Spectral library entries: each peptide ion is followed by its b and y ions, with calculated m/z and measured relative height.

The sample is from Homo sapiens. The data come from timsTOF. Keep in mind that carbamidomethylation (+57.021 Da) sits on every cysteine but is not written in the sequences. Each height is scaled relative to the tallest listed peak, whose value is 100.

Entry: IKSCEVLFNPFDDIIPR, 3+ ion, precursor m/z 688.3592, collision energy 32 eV
272.172	8	y2
486.761	78	y8²⁺
498.340	100	y4
546.281	84	b9²⁺
613.367	27	y5
717.360	56	b6
728.394	47	y6
830.444	61	b7
875.462	37	y7
972.515	58	y8
977.512	45	b8
1086.558	30	y9
1091.555	32	b9

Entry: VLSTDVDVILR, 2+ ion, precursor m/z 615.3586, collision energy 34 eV
213.160	33	b2
288.203	41	y2
401.287	46	y3
500.355	61	y4
516.266	33	b5
615.335	11	b6
615.382	24	y5
714.451	21	y6
829.478	32	y7
930.525	27	y8
942.514	23	b9
1017.557	100	y9
1130.642	45	y10

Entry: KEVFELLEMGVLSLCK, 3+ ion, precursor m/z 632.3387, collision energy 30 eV
258.145	64	b2
307.143	82	y2
357.213	64	b3
373.708	49	b6²⁺
420.228	76	y3
507.260	65	y4
588.802	62	b10²⁺
620.344	67	y5
633.324	93	b5
696.367	28	y12²⁺
719.412	47	y6
746.408	65	b6
776.433	32	y7
859.492	100	b7
907.474	71	y8
988.535	62	b8
1036.517	68	y9
1176.597	68	b10
1275.665	34	b11

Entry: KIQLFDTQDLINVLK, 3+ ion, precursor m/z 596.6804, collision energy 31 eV
370.245	100	b3
423.740	51	b7²⁺
473.308	53	y4
483.329	60	b4
586.392	44	y5
699.476	46	y6
745.424	58	b6
814.503	53	y7
846.472	36	b7
942.562	8	y8
1043.609	34	y9
1089.557	33	b9

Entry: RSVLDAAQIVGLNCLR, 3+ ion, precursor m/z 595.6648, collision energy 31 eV
288.203	14	y2
321.682	28	b6²⁺
338.184	16	y5²⁺
343.209	7	b3
357.201	28	b7²⁺
416.229	32	y7²⁺
421.230	27	b8²⁺
448.234	15	y3
456.293	12	b4
562.277	16	y4
571.320	29	b5
572.319	24	y10²⁺
642.357	60	b6
675.361	9	y5
713.394	30	b7
732.382	100	y6
831.451	39	y7
841.453	62	b8
944.535	21	y8
954.537	24	b9
1072.593	26	y9
1110.627	6	b11